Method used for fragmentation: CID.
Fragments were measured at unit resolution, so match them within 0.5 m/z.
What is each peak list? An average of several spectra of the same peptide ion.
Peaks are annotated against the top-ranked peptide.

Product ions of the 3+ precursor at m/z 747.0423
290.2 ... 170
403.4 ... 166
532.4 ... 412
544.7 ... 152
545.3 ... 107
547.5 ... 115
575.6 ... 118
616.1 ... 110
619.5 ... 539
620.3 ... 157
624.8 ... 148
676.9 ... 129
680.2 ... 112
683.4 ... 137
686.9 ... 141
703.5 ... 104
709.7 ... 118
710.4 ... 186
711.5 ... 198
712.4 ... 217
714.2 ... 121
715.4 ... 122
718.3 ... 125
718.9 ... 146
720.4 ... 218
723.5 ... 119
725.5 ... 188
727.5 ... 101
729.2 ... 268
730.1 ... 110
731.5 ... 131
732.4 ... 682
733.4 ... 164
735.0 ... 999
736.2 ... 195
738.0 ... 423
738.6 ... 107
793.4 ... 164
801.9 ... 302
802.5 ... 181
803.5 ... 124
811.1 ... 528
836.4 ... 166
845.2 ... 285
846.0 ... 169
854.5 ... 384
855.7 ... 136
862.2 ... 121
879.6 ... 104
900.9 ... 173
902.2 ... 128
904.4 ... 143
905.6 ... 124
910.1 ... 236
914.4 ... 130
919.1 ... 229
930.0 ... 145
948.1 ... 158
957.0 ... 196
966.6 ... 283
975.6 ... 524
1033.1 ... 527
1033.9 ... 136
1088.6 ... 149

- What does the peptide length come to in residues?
  Residue count: 20.

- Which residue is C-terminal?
  Arginine, symbol R.

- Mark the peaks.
  290.2 = y2 +DR, 403.4 = y3 +I, 532.4 = y4 +E, 619.5 = y5 +S, 732.4 = y6 +L, 904.4 = y8 +TA, 723.5 = y13²⁺, 624.8 = b11²⁺, 718.9 = b13²⁺ +ST, 811.1 = b15²⁺ +AL, 854.5 = b16²⁺ +S, 919.1 = b17²⁺ +E, 975.6 = b18²⁺ +I, 1033.1 = b19²⁺ +D, 801.9 = b15-H2O²⁺, 733.4 = y6 M+1

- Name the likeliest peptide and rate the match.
  KDSM[Oxidation]QSTVLEISTALSEIDR
ID confidence: 99%